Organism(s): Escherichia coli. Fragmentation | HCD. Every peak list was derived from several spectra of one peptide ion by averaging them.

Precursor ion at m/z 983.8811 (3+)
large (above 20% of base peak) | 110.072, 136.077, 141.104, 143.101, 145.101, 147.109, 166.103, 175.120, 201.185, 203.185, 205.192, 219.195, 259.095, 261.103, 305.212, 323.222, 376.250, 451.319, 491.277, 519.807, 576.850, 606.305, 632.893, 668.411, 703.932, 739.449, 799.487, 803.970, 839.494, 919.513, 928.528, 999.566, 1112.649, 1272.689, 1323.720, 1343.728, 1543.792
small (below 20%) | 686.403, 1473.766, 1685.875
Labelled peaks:
y1 175.12
y6 686.40
y7 799.49
y8 928.53
y9 999.57
y10 1112.65
y11 1272.69
y12 1343.73
y14 1543.79
y16 1685.88
b1 376.25
b2 491.28
b3 606.31
b4^2 519.81
b6^2 632.89
b7^2 668.41
b8^2 703.93
b9^2 739.45
b10^2 803.97
b11^2 839.49
b12^2 919.51
whole tag 305.21
Peptide candidates:
#1 (itraq8)-ADDK(itraq8)LIAAAEAC(cam)IAELNLNAVR (confidence 99%)
Mods: an iTRAQ 8-plex tag on the N-terminus, an iTRAQ 8-plex tag on K4 and carbamidomethylation on C12; Formula: C113[13C]14H217N35[15N]2O40S; Monoisotopic mass: 2948.6215 Da; Matched intensity: 52%; Stretches of unproven order: N17-V21